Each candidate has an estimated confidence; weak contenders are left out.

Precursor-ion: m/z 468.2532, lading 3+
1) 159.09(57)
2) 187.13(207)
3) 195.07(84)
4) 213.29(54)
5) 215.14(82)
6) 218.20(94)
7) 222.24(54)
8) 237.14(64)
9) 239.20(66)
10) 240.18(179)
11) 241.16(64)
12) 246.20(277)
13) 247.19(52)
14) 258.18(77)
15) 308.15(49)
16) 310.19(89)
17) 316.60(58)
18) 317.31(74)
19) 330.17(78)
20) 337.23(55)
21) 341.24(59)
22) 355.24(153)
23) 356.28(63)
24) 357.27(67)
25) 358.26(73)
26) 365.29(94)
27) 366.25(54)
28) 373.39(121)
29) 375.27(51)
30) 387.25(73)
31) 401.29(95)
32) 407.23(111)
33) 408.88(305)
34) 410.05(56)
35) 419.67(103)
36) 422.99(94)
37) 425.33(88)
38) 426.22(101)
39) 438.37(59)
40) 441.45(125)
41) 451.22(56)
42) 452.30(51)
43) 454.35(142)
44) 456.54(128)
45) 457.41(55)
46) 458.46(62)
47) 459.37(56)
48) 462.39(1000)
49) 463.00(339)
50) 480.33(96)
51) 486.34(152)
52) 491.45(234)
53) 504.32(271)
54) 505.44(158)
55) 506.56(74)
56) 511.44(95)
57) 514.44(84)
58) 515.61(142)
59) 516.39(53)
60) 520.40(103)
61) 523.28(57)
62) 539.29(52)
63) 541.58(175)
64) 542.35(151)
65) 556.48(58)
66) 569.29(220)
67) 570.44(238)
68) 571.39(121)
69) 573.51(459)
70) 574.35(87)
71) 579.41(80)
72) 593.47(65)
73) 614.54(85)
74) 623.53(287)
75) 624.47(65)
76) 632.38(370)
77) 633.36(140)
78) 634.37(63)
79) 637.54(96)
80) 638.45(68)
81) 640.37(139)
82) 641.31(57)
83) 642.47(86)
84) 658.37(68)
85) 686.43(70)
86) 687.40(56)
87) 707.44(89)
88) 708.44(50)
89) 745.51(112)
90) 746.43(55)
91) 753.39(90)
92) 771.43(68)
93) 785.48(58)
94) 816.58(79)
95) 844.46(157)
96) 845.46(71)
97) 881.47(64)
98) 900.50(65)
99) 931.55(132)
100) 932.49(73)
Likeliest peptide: EKDVDALKEEVK - confident
Mods: none | Chemical formula: C60H103N15O23 | Calculated monoisotopic mass: 1401.7351 Da | Precursor mass error: +1.9 ppm | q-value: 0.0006 | Observed mass: 1401.738 Da | Stretches of unproven order: V11-K12
What each peak is: {"187.13": "b3²⁺", "240.18": "b2-H2O", "246.20": "y2", "258.18": "b2", "355.24": "b3-H2O", "357.27": "y3-H2O", "373.39": "y6²⁺ or b3", "375.27": "y3", "408.88": "y7²⁺", "441.45": "b8-H2O²⁺", "462.39": "parent-H2O³⁺", "486.34": "y4-H2O", "504.32": "y4", "569.29": "b5-H2O", "573.51": "y10²⁺", "579.41": "b10²⁺", "632.38": "y5", "633.36": "y5 isotope", "637.54": "y11²⁺", "658.37": "b6", "745.51": "y6", "746.43": "y6 isotope", "771.43": "b7", "816.58": "y7", "931.55": "y8", "932.49": "y8 isotope"}

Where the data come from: Sample conditions: organism: enrichment culture (Acetobacterium wieringae and Comamonas sp.); material: cells; medium: H2/bicarbonate minimal medium; treatment: no isoprene; time: 10 days. Protein digestion was performed with trypsin. Fragment spectra were generated by HCD and measured on Orbitrap Fusion Lumos. Fragment tolerance: 0.5 m/z.